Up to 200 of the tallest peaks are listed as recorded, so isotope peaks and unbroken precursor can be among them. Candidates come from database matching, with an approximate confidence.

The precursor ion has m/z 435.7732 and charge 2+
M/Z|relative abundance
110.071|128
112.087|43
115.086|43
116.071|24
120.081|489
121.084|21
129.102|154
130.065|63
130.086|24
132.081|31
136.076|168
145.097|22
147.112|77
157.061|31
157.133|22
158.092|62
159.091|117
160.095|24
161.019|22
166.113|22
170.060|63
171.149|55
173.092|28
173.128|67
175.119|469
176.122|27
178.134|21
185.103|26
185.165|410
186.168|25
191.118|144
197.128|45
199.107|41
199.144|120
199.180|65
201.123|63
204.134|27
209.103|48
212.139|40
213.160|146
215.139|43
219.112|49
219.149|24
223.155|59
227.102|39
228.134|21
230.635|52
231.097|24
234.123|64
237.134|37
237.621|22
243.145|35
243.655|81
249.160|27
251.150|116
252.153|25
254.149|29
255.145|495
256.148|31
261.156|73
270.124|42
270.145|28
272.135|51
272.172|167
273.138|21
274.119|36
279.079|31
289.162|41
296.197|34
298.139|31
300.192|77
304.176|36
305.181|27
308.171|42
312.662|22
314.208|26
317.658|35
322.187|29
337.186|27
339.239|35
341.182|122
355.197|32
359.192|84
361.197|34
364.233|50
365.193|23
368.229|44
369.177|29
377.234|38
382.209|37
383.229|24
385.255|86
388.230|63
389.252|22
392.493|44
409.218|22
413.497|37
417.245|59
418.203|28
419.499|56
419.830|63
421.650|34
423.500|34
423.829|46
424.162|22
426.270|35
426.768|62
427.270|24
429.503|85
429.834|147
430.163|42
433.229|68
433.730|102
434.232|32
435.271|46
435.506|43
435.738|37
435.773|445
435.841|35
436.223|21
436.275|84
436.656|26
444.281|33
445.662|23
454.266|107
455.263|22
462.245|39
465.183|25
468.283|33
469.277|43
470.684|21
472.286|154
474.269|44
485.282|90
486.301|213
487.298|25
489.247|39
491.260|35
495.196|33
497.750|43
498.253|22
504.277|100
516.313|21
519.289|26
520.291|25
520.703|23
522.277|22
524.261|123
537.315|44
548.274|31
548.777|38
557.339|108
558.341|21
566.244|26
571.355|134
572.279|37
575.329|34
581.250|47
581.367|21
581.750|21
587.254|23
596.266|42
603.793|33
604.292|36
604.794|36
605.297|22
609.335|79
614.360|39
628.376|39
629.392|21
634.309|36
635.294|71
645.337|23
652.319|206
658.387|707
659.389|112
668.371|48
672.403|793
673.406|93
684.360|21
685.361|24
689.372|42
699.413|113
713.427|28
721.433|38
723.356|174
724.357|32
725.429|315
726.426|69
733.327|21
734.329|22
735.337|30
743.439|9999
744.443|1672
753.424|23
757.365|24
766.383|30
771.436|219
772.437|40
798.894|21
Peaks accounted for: 112.09: Imm-R-NH3 | 158.09: y1-NH3 | 175.12: y1 | 176.12: y1 M+1 | 185.17: a2 | 186.17: a2 M+1 | 213.16: b2 | 243.66: y4^2 | 296.20: b3-H2O | 314.21: b3 | 377.23: y7-H2O^2 | 389.25: y3 | 426.77: parent-H2O^2 | 427.27: parent-H2O^2 M+1 | 435.77: parent^2 | 436.28: parent^2 M+1 | 469.28: y4-NH3 | 486.30: y4 | 557.34: y5 | 558.34: y5 M+1 | 658.39: y6 | 659.39: y6 M+1
First choice: VLTAPTLR
Conf.: probable
Modified residues: none
Elemental formula: C39H71N11O11
Calculated mass: 869.5335 Da
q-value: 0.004
Order not fixed by the main ion series: V1-L2, T6-L7

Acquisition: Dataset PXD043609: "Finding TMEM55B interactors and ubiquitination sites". Organism of origin: Homo sapiens. The sample: strain: U2OS; material: cells; genotype: overexpression of TMEM55B-GFP; extract: GFP immunoprecipitation, gel bands. The protease here was trypsin. Acquisition: HCD on Orbitrap Fusion Lumos.